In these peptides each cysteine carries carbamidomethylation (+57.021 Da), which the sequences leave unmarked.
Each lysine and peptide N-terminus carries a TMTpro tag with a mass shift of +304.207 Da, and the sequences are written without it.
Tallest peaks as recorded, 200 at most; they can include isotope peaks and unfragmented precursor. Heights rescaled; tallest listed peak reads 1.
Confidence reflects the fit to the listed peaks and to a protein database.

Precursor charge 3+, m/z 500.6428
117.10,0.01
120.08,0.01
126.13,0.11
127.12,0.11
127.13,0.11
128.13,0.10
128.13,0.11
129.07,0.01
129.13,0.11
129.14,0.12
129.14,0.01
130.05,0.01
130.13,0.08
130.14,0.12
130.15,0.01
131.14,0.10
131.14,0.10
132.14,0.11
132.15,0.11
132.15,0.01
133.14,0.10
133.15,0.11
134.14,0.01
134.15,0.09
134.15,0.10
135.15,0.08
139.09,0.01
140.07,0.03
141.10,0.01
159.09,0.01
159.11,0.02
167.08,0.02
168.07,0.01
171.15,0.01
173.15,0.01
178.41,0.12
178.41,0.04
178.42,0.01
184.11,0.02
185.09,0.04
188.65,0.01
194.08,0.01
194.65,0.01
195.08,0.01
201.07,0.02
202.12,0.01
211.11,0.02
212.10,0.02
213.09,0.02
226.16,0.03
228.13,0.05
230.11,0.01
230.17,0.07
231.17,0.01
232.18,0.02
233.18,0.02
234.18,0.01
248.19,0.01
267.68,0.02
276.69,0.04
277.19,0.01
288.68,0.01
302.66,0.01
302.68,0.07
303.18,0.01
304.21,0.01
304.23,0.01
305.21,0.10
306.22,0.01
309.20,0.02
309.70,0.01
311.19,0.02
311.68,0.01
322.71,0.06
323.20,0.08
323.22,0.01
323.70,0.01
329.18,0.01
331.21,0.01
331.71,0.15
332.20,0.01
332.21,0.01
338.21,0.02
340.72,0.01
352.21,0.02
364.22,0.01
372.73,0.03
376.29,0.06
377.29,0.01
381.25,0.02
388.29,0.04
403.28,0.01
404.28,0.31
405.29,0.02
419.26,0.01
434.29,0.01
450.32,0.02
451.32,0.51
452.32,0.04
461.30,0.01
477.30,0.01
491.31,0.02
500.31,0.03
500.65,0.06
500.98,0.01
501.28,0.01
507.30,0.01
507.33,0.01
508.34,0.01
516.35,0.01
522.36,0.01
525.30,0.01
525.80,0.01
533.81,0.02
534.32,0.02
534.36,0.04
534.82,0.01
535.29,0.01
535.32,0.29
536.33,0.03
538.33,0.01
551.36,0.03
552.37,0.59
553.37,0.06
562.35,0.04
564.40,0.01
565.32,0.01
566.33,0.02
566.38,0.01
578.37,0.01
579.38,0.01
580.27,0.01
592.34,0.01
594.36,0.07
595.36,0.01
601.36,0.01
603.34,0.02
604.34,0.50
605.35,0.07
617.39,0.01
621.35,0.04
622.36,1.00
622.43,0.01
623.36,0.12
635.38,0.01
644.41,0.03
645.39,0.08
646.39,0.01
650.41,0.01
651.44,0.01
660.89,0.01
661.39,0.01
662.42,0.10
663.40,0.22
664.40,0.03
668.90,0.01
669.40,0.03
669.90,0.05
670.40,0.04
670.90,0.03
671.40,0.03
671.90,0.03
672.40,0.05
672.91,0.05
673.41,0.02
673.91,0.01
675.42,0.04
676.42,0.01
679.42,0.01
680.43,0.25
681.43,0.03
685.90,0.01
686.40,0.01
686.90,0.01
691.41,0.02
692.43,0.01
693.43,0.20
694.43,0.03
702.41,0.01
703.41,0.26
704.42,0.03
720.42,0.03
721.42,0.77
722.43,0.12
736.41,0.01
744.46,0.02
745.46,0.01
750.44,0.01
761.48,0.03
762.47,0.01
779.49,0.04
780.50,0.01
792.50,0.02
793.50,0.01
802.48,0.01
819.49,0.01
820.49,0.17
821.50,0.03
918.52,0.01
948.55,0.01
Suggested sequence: VMSVVQTK (confidence 99%)
Theoretical neutral mass: 1498.9038 Da | Explained intensity: 80% | Cleavages seen: 7 of 7 | Neutral mass: 1498.907 Da | Residues whose order the peaks leave open: none
Fragment ions: 126.13 -> reporter ion, 127.12 -> reporter ion, 127.13 -> reporter ion, 128.13 -> reporter ion, 128.13 -> reporter ion, 129.13 -> reporter ion, 129.14 -> reporter ion, 129.14 -> reporter ion, 130.13 -> reporter ion, 130.14 -> reporter ion, 130.15 -> reporter ion, 131.14 -> reporter ion, 131.14 -> reporter ion, 132.14 -> reporter ion, 132.15 -> reporter ion, 132.15 -> reporter ion, 133.14 -> reporter ion, 133.15 -> reporter ion, 134.14 -> reporter ion, 134.15 -> reporter ion, 134.15 -> reporter ion, 135.15 -> reporter ion, 202.12 -> internal-QT-CO, 212.10 -> internal-QT-H2O, 226.16 -> y1 2+, 228.13 -> internal-VQ, 230.11 -> internal-QT, 267.68 -> y2-H2O 2+, 276.69 -> y2 2+, 277.19 -> y2 2+ isotope, 305.21 -> whole tag, 306.22 -> whole tag isotope, 329.18 -> internal-VQT, 331.71 -> y3-H2O 2+, 332.20 -> y3-NH3 2+, 332.21 -> y3-H2O 2+ isotope, 340.72 -> y3 2+, 376.29 -> a1, 377.29 -> a1 isotope, 381.25 -> y4-H2O 2+, 404.28 -> b1, 405.29 -> b1 isotope, 434.29 -> y1-NH3, 451.32 -> y1, 452.32 -> y1 isotope, 507.33 -> a2, 534.36 -> y2-H2O, 535.32 -> b2, 536.33 -> b2 isotope, 552.37 -> y2, 553.37 -> y2 isotope, 594.36 -> a3, 595.36 -> a3 isotope, 604.34 -> b3-H2O, 605.35 -> b3-H2O isotope, 622.36 -> b3, 623.36 -> b3 isotope, 662.42 -> y3-H2O, 663.40 -> y3-NH3, 664.40 -> y3-NH3 isotope, 680.43 -> y3, 681.43 -> y3 isotope, 693.43 -> a4, 694.43 -> a4 isotope, 703.41 -> b4-H2O, 704.42 -> b4-H2O isotope, 721.42 -> b4, 722.43 -> b4 isotope, 761.48 -> y4-H2O, 762.47 -> y4-NH3, 779.49 -> y4, 780.50 -> y4 isotope, 792.50 -> a5, 793.50 -> a5 isotope, 802.48 -> b5-H2O, 820.49 -> b5, 821.50 -> b5 isotope, 948.55 -> b6

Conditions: The material is from Homo sapiens. Cleavage enzyme: trypsin. Fragmentation by HCD; spectra measured on Orbitrap Fusion Lumos.